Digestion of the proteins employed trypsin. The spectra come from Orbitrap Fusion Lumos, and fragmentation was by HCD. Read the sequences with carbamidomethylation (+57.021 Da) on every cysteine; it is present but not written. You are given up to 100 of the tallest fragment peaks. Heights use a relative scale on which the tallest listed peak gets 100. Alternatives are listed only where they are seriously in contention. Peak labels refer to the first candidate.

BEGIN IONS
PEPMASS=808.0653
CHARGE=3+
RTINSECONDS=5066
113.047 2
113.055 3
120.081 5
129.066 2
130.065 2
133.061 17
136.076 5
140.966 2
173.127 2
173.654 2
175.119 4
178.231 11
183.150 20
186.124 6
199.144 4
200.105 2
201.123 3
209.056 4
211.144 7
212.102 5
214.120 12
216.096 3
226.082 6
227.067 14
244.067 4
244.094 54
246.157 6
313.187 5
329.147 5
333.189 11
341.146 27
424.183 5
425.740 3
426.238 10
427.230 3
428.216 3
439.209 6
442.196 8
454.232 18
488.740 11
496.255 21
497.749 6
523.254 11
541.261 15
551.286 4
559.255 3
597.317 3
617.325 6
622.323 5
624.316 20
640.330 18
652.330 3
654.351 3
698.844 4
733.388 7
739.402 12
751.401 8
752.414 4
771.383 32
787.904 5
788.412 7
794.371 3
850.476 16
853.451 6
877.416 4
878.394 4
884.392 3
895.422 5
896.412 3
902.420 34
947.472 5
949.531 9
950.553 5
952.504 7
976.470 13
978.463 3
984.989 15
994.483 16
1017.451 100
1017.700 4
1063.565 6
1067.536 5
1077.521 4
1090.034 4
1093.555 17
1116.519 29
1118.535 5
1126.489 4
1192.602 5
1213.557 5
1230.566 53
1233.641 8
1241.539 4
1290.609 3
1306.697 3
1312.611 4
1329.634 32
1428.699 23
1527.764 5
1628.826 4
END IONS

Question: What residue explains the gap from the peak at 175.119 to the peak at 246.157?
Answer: The observed gap, 71.038, agrees with the residue mass of alanine (A), 71.037.

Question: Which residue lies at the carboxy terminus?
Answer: That is arginine (R).

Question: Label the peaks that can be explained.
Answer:
120.081 Imm-F
136.076 Imm-Y
173.127 internal-TV-CO
175.119 y1
183.150 internal-PI-CO
186.124 internal-VN-CO
199.144 internal-VV
201.123 internal-TV
211.144 internal-PI
212.102 internal-PN
214.120 internal-VN
216.096 a2
226.082 b2-H2O
227.067 b2-NH3
244.094 b2
246.157 y2
313.187 internal-VVN
329.147 internal-NVD
333.189 y3
341.146 b3
426.238 a4
428.216 internal-VNVD
442.196 internal-PNET
454.232 b4
496.255 y4
541.261 internal-PNETV
551.286 b5
624.316 y5
640.330 internal-PNETVV
652.330 internal-PIPNET
771.383 y6
794.371 b7
877.416 b8-H2O
878.394 b8-NH3
895.422 b8
902.420 y7
976.470 b9-H2O
984.989 y17++
994.483 b9
1017.451 y8
1093.555 b10
1116.519 y9
1230.566 y10
1312.611 y11-NH3
1329.634 y11
1428.699 y12
1527.764 y13
1628.826 y14

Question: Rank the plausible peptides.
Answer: DQPIPNETVVVNVDMFQYSAR
Certainty: high, 99%

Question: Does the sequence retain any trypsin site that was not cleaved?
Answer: No.